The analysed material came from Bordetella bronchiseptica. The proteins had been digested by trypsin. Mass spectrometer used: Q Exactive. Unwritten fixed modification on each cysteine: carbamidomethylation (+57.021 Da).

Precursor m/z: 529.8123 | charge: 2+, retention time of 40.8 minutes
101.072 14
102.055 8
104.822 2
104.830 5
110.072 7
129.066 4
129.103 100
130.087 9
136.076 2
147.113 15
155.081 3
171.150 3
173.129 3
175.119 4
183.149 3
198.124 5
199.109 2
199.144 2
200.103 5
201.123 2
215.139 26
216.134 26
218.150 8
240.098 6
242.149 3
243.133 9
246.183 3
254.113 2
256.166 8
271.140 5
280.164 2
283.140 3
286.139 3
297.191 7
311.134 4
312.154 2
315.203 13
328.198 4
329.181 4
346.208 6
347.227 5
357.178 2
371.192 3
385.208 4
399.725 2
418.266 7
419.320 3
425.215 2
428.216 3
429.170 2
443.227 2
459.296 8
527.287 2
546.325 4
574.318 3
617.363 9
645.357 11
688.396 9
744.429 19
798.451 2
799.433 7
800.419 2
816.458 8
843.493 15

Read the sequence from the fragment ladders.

Precursor neutral mass is 1057.610 Da (m/z 529.8123, charge state 2+).

We read the y series from the C-terminus, starting from water plus a proton (19.018):
y1 147.113: +128.095 = K
y2 218.150: +71.037 = A
y3 346.208: +128.058 = Q
y4 459.296: +113.088 = L/I
y5 574.318: +115.022 = D
y6 645.357: +71.039 = A
y7 744.429: +99.072 = V
y8 843.493: +99.064 = V
Gap between the last y ion and the whole peptide (MH+): 215.12 = maybe K + S; order not shown

Here is the b series, read from the N-terminus and starting from a proton (1.007):
b2 216.134: +215.127 = maybe K + S; order not shown
b3 315.203: +99.069 = V

These steps get as far as <gap 215.127>VVADLQAK, leaving the gaps open. Leu and Ile weigh the same, so both are written L.

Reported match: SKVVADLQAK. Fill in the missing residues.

215.127 = SK (calculated 215.127)
Peptide mass: 1057.613 Da (calculated).

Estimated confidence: secure
What each peak is: 101.072: imm. Q, 129.103: y1-H2O+, 130.087: y1-NH3+, 147.113: y1+, 198.124: b2-H2O+, 199.109: b2-NH3+, 201.123: y2-NH3+, 216.134: b2+, 218.150: y2+, 286.139: int VAD, 297.191: b3-H2O+, 315.203: b3+, 328.198: y3-H2O+, 329.181: y3-NH3+, 346.208: y3+, 357.178: int DLQ, 385.208: int VVAD, 428.216: int ADLQ, 459.296: y4+, 574.318: y5+, 645.357: y6+, 744.429: y7+, 843.493: y8+
Likely also present: LEQAAQATVK (2+, m/z 529.79): 243.133: b2+, 246.183: y2+, 347.227: y3+, 371.192: b3+, 418.266: y4+, 546.325: y5+, 617.363: y6+, 688.396: y7+, 816.458: y8+